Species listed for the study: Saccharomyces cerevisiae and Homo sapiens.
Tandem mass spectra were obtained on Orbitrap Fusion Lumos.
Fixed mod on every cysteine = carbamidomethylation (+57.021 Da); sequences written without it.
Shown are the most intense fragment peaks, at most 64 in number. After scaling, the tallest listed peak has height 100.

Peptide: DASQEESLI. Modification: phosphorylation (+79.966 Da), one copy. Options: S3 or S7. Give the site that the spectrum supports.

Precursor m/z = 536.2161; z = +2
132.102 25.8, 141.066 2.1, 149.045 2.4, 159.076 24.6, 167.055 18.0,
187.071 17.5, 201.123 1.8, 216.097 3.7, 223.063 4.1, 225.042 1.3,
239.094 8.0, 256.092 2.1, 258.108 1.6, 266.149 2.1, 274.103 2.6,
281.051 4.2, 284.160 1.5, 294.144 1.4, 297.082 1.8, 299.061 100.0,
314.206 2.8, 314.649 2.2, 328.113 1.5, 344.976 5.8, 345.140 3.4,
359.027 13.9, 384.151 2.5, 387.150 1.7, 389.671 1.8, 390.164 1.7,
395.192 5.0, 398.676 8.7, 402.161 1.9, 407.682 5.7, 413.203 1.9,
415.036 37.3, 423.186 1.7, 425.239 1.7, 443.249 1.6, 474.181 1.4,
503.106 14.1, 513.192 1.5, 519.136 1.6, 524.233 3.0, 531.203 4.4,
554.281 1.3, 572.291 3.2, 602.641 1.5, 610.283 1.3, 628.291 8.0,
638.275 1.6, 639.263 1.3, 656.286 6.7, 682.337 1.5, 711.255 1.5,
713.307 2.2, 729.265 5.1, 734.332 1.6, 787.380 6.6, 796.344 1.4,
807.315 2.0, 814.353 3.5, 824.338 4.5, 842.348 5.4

The modification is placed on S7, which gives DASQEES(+79.97)LI. Looking at b3 at 274.103, b4 at 402.161 and b5 at 531.203, the match is with S7, not with S3.

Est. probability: 99%
Peak identities:
| m/z | ion |
|---|---|
| 132.102 | y1 |
| 159.076 | a2 |
| 187.071 | b2 |
| 787.380 | y7-98 |
| 842.348 | b8-98 |
| 729.265 | b7-98 |
| 531.203 | b5 |
| 345.140 | int SQE |
| 572.291 | y5-98 |
| 314.206 | y3-98 |
| 274.103 | b3 |
| 384.151 | b4-18 |
| 256.092 | b3-18 |
| 402.161 | b4 |
| 387.150 | int QEE |
| 443.249 | y4-98 |
| 513.192 | b5-18 |
| 474.181 | int SQEE |